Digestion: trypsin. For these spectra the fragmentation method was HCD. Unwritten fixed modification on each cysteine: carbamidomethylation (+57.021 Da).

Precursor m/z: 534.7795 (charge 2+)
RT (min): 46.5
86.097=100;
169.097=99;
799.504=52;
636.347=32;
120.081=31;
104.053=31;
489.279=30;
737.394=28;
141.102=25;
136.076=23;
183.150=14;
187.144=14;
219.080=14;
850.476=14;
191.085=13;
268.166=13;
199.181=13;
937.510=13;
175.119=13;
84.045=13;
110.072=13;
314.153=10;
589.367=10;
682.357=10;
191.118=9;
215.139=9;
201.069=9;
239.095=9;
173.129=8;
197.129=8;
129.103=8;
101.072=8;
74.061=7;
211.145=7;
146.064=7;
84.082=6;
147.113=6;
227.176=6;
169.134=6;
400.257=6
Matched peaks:
m/z 175.119: y1 +R
m/z 489.279: y5
m/z 636.347: y6 +F
m/z 737.394: y7 +T
m/z 850.476: y8 +L
m/z 937.510: y9 +S
m/z 219.080: b2 +MS
m/z 201.069: b2-H2O
m/z 314.153: b3-H2O
m/z 191.085: a2
m/z 187.144: internal-LT-CO
m/z 197.129: internal-LT-H2O
m/z 215.139: internal-LT
m/z 74.061: immonium T
m/z 86.097: immonium L/I
m/z 104.053: immonium M
m/z 120.081: immonium F
Candidates, best first:
* MSLTFGVTGR [99%]
Mods: none
Formula: C46H77N13O14S
Precursor error: +1.0 ppm
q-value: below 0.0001
Observed mass: 1067.544 Da